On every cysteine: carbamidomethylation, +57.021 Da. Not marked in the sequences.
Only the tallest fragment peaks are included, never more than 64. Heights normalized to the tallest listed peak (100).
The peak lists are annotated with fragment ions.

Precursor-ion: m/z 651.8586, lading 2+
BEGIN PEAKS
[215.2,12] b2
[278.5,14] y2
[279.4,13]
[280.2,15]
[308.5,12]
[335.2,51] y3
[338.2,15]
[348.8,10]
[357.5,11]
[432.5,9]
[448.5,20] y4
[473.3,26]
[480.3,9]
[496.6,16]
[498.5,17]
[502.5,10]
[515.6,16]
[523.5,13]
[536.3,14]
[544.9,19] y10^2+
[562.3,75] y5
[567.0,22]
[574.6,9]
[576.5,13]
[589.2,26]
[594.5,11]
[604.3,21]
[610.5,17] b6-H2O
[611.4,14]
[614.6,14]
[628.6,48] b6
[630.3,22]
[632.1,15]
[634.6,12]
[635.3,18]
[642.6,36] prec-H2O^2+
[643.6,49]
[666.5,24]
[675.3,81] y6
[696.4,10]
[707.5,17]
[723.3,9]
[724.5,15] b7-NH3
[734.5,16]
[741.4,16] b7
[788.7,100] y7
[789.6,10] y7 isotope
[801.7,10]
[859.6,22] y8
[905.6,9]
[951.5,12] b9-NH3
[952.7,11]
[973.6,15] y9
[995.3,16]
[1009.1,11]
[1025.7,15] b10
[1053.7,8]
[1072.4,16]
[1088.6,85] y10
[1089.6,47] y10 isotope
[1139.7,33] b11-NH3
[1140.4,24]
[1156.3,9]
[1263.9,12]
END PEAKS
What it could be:
  TLDNALLNLGMK, confident, 99%
Modified residues: none; Molecular formula: C56H99N15O18S; Calculated mass: 1301.7013 Da; Mass error: +1.0 ppm; Backbone bonds with an ion: 9 of 11; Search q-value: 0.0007; Precursor neutral mass: 1301.703 Da; Order taken from the database: T1-L2, M11-K12

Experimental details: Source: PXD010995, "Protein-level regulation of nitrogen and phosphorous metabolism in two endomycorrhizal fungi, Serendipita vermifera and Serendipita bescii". The sample is from Serendipita vermifera MAFF 305830. The study characterises how two endomycorrhizal Serendipitaceae fungi, Serendipita vermifera and Serendipita bescii, respond at the protein level to nitrogen or phosphorus starvation in vitro. Each fungus was grown in control, nitrogen-starved and phosphorus-starved conditions in biological triplicate, and the culture supernatant proteome was profiled, mostly with duplicate injections. Sample details: method: 2D LC-MS/MS, LTQ Orbitrap. For digestion, trypsin was used. Low-resolution MS/MS; allow 0.5 m/z on fragment masses.